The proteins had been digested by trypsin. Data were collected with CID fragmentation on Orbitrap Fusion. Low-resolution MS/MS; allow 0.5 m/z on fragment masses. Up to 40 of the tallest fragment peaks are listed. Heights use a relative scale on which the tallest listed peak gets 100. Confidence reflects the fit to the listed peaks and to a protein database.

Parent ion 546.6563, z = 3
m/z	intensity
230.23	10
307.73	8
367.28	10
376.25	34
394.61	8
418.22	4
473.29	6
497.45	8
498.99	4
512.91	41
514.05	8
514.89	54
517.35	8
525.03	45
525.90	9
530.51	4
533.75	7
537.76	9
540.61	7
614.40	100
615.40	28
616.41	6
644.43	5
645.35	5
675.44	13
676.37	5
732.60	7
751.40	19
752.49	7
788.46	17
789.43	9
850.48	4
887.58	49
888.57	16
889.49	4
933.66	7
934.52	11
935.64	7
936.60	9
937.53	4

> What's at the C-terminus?
R (arginine).

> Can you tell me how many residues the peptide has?
It contains 14 residues.

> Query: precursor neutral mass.
The neutral mass is 1636.947 Da, from (m/z − 1.00728) × 3.

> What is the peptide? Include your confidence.
[TMT6plex]-GSTSLLVHPVSGVR, very high

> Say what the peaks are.
418.22 [y4] | 517.35 [y5] | 614.40 [y6] | 307.73 [y6++] | 751.40 [y7] | 376.25 [y7++] | 850.48 [y8] | 675.44 [b5] | 788.46 [b6] | 887.58 [b7] | 512.91 [b8++] | 732.60 [b13++] | 367.28 [y7-H2O++] | 473.29 [y9-H2O++] | 615.40 [y6 isotope] | 752.49 [y7 isotope] | 789.43 [b6 isotope] | 888.57 [b7 isotope]

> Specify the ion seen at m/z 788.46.
m/z 788.46 corresponds to b6, i.e. the first 6 residues (GSTSLL), charge 1+.

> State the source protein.
Frizzled-6 (FZD6, O60353), residues 682 to 695.

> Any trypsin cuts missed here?
Missed cleavages: none.